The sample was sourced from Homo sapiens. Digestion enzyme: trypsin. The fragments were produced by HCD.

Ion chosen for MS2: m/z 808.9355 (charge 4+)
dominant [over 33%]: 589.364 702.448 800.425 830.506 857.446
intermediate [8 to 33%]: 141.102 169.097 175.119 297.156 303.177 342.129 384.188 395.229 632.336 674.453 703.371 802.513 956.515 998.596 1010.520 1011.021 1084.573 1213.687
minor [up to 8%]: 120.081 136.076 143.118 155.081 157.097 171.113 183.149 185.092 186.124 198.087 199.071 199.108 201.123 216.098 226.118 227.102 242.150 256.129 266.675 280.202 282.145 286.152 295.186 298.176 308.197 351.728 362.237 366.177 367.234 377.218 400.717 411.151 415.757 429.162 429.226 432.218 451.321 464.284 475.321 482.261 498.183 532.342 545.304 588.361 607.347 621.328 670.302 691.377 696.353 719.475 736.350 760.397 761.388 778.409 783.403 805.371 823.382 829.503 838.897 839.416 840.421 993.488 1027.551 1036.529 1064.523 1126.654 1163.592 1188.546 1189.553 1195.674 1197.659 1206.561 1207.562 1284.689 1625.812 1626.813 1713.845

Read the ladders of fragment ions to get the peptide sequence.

The neutral mass of the precursor (m/z 808.9355, 4+) is 3231.713 Da.

y ladder, read from the C-terminal end, beginning with water plus a proton (19.018):
y1 175.119: +156.101 = R
y2 303.177: +128.058 = Q
y3 432.218: +129.041 = E
y4 545.304: +113.086 = L/I
y5 632.336: +87.032 = S
y6 703.371: +71.035 = A
y7 800.425: +97.054 = P
y8 857.446: +57.021 = G
y9 956.515: +99.069 = V
y10 1027.551: +71.036 = A
y11 1084.573: +57.022 = G
y12 1197.659: +113.086 = L/I
y13 1284.689: +87.030 = S
y ion 1625.812: +341.123 = an unread stretch
Going from the last y ion to the whole peptide (MH+): 1606.91 = an unread stretch

The b series goes from the N-terminus, and its starting value is a proton (1.007):
b1 362.237: +361.230 = G with the terminal +304.21
b2 475.321: +113.084 = L/I
b3 532.342: +57.021 = G
b4 589.364: +57.022 = G
b5 702.448: +113.084 = L/I
b6 830.506: +128.058 = Q
b8 998.596: +168.090 = possibly A + P
b9 1126.654: +128.058 = Q
b10 1213.687: +87.033 = S

Joining the ladders at b 1213.687 and y 1625.812: 394.23 = an unread stretch

Together the steps give [TMTpro]-GLGGLQ[168.090]QS[394.23][341.123]SLGAVGPASLEQR, with each open stretch written as its mass. L stands for leucine or isoleucine, which have the same mass.

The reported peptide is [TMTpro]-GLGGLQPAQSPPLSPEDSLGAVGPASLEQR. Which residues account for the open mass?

168.090: PA, 168.090 by calculation
394.23: PPLS, 394.222 by calculation
341.123: PED, 341.122 by calculation
Peptide mass: 3231.706 Da (calculated).

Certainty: 0.99
Marked peaks: 141.10 (internal PA-CO) | 143.12 (internal LG-CO) | 155.08 (internal GP) | 157.10 (internal VG) | 169.10 (internal PA) | 171.11 (internal LG) | 175.12 (y_1) | 185.09 (internal SP) | 198.09 (internal QS-H2O) | 199.11 (internal PE-CO) | 201.12 (internal LS) | 216.10 (internal QS) | 226.12 (internal QP) | 227.10 (internal PE) | 242.15 (internal LQ) | 256.13 (internal PAS) | 282.15 (internal SPP) | 286.15 (y_2-NH3) | 297.16 (internal QPA) | 298.18 (internal PLS) | 303.18 (y_2) | 308.20 (internal PPL) | 342.13 (internal PED) | 362.24 (b_1) | 384.19 (internal PAQS) | 395.23 (internal SPPL) | 400.72 (y_7^2+) | 429.16 (internal SPED) | 429.23 (y_8^2+) | 432.22 (y_3) | 475.32 (b_2) | 532.34 (b_3) | 545.30 (y_4) | 589.36 (b_4) | 621.33 (internal PPLSPE) | 632.34 (y_5) | 674.45 (a_5) | 702.45 (b_5) | 703.37 (y_6) | 783.40 (y_7-NH3) | 800.43 (y_7) | 802.51 (a_6) | 830.51 (b_6) | 840.42 (y_8-NH3) | 857.45 (y_8) | 956.52 (y_9) | 998.60 (b_8) | 1010.52 (y_20^2+) | 1011.02 (y_20^2+ M+1) | 1027.55 (y_10) | 1084.57 (y_11) | 1126.65 (b_9) | 1195.67 (b_10-H2O) | 1197.66 (y_12) | 1213.69 (b_10) | 1284.69 (y_13) | 1625.81 (y_16) | 1626.81 (y_16 M+1)